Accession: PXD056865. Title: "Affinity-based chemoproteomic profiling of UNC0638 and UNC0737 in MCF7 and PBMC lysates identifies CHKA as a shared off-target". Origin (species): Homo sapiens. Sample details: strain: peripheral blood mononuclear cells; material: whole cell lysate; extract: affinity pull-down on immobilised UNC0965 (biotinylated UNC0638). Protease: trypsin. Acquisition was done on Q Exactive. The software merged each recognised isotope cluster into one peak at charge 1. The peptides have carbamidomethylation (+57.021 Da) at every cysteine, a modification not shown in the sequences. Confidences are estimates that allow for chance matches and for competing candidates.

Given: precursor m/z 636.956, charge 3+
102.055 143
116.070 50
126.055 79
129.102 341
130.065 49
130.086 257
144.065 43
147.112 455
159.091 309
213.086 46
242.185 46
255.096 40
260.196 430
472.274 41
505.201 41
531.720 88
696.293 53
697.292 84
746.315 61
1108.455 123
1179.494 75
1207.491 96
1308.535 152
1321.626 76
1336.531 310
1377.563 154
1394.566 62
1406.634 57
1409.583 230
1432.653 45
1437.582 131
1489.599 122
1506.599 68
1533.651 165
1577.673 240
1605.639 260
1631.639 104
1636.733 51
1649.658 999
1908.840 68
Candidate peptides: {"TQCPTCCVTVTEPDLK": "90%"}
Mods: only the fixed ones
Molecular formula: C77H129N21O29S3
Intensity explained: 59%
Bond coverage: 6 of 15
Neutral mass: 1907.846 Da
Matched peaks:
- 147.112: y1
- 260.196: y2
- 472.274: y4
- 1321.626: y11
- 1207.491: b10
- 1308.535: b11
- 1437.582: b12
- 1649.658: b14
- 129.102: y1-H2O
- 130.086: y1-NH3
- 242.185: y2-H2O
- 213.086: b2-NH3
- 1631.639: b14-H2O
- 1179.494: a10
- 1409.583: a12
- 1908.840: prec
- 102.055: immonium E